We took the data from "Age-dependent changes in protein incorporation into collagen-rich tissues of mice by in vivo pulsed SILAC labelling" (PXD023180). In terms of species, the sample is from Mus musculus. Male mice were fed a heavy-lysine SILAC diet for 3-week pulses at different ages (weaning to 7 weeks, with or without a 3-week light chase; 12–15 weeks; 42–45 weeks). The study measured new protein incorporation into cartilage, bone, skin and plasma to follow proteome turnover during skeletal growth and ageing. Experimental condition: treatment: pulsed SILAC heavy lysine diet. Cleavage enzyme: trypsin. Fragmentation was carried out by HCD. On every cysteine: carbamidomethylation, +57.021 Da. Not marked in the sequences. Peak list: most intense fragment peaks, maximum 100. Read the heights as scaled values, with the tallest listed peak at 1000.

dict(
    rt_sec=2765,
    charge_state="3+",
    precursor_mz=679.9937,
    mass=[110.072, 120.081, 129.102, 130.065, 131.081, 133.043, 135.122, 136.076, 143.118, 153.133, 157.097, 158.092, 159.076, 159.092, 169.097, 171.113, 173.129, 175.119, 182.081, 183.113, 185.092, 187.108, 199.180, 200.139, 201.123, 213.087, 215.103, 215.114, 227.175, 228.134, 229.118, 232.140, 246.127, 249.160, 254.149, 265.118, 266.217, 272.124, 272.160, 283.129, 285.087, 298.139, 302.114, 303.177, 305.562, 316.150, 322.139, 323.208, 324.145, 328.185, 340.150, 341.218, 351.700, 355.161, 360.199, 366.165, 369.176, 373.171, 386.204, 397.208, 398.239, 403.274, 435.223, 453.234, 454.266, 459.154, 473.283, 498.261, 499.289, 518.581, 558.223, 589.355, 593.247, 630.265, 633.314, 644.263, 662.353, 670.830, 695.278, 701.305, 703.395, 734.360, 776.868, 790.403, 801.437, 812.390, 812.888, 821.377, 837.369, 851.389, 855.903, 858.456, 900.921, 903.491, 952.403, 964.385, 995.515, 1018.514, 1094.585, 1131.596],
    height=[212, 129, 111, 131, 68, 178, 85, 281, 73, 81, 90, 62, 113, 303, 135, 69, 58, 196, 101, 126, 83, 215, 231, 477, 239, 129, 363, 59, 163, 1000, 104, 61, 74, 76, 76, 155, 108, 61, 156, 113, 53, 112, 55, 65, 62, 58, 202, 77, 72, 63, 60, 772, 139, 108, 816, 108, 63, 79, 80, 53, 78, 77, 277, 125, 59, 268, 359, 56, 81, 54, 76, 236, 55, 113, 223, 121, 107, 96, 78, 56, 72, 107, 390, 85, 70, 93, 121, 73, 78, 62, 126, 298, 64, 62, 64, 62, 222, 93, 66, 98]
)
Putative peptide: VDISAPDMDVHGPDWHLK[Label:13C(6)] 90%
Molecular formula: C84[13C]6H134N24O28S | Intensity explained: 29% | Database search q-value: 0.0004 | Source protein: AHNAK nucleoprotein (Ahnak, E9Q616) | Location: 4076-4093 | Protein's organism: Mus musculus | Observed mass: 2036.959 Da | Order taken from the database: V1-D2, P6-D7, M8-D9, P13-D14
What each peak is: 110.072 H immonium, 135.122 y(1)-H2O, 153.133 y(1), 159.092 W immonium, 187.108 a(2), 215.103 b(2), 254.149 internal ISA-H2O, 266.217 y(2), 272.160 internal ISA, 298.139 internal DIS-H2O, 316.150 internal DIS, 328.185 b(3), 397.208 b(4)-H2O, 403.274 y(3), 459.154 internal PDMD, 498.261 y(8)++, 558.223 internal PDMDV, 589.355 y(4), 670.830 y(11)++, 695.278 internal PDMDVH, 776.868 y(13)++, 801.437 y(6), 812.390 y(14)++, 812.888 y(14)++ isotope, 855.903 y(15)++, 858.456 y(7), 995.515 y(8), 1094.585 y(9)